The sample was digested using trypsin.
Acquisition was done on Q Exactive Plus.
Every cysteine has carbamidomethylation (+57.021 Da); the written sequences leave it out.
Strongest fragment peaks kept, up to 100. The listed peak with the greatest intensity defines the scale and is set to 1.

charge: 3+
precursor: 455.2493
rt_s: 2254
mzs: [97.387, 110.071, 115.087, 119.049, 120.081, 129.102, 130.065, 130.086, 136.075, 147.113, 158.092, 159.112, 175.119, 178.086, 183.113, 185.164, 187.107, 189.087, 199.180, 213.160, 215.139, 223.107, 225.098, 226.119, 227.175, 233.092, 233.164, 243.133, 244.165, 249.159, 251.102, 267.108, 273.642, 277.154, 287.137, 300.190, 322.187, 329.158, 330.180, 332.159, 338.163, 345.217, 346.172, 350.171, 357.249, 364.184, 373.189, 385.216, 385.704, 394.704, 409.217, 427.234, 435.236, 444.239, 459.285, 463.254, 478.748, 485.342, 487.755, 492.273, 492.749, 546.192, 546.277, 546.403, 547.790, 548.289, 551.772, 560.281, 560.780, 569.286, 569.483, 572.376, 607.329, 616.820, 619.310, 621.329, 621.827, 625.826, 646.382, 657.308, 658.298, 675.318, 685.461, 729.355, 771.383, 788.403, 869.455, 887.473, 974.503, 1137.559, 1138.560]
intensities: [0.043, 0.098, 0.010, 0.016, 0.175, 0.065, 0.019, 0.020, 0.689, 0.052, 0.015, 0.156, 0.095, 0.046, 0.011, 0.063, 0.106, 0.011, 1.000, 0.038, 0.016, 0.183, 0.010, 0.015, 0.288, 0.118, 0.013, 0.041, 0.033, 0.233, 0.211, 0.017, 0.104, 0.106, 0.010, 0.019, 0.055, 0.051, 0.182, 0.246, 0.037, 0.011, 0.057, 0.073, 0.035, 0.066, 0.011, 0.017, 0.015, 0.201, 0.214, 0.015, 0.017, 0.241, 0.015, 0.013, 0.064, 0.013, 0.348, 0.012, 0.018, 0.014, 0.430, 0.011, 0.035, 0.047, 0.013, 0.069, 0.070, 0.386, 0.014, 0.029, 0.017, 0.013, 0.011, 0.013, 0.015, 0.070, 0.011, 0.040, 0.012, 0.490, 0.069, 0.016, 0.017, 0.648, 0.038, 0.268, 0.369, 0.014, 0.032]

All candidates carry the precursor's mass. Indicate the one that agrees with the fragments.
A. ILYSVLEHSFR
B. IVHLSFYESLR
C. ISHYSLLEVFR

Choose A, ILYSVLEHSFR. Matches among the b and y ions: 17 for A, 3 for B and 3 for C.

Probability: 99%
Peak annotations:
110.071 imm. H
120.081 imm. F
136.075 imm. Y
158.092 y1-NH3
159.112 internal-SV-CO
175.119 y1
185.164 internal-VL-CO
187.107 internal-SV
199.180 a2
213.160 internal-VL
215.139 internal-LE-CO
223.107 internal-YS-CO
225.098 internal-HS
227.175 b2
233.092 internal-YS-H2O
243.133 internal-LE
249.159 internal-LY-CO
251.102 internal-YS
267.108 internal-EH
273.642 y4^2
277.154 internal-LY
300.190 internal-SVL
322.187 y2
329.158 y5-H2O^2
332.159 internal-YSV-H2O
338.163 y5^2
350.171 internal-YSV
364.184 internal-LYS
385.704 y6-H2O^2
394.704 y6^2
409.217 y3
435.236 y7-H2O^2
444.239 y7^2
463.254 internal-LYSV
478.748 y8-H2O^2
487.755 y8^2
546.277 y4
560.281 y9-H2O^2
560.780 y9-H2O^2 13C
569.286 y9^2
616.820 y10-H2O^2
625.826 y10^2
657.308 y5-H2O
658.298 y5-NH3
675.318 y5
771.383 y6-NH3
788.403 y6
869.455 y7-H2O
887.473 y7
974.503 y8
1137.559 y9